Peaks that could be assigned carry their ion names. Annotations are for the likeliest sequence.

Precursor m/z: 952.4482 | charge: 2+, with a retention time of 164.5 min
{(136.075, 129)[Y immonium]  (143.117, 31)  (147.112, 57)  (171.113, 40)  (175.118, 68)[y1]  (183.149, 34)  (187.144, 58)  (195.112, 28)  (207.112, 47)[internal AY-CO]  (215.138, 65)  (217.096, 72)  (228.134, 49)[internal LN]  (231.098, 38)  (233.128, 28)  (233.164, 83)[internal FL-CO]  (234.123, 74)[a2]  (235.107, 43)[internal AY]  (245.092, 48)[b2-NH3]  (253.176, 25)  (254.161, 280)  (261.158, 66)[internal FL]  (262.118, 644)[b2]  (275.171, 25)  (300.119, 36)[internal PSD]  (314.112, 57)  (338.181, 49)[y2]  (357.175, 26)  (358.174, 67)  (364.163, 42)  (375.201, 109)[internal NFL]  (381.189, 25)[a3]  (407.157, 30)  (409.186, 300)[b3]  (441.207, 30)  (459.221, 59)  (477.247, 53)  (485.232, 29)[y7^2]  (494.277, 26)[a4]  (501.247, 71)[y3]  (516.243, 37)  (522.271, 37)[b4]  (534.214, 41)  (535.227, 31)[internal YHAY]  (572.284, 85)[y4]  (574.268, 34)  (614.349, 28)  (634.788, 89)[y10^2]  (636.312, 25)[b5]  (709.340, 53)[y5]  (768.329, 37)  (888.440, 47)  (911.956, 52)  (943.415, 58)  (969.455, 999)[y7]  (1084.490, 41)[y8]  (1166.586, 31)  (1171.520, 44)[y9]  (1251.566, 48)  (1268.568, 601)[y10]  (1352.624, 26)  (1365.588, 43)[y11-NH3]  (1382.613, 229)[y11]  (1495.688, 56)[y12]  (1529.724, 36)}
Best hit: FNFLNPSDPYHAYYR (prob. 90%)
Molecular formula: C91H118N22O24
Monoisotopic mass: 1902.8689 Da
Precursor mass error: +6.8 ppm
Backbone bonds with an ion: 12 of 14
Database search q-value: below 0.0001
Species: Danio rerio
Order taken from the database: F1-N2, P9-Y10

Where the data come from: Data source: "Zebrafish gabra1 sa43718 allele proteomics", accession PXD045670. Derived from Danio rerio. enzyme=trypsin. Instrument of acquisition: Q Exactive.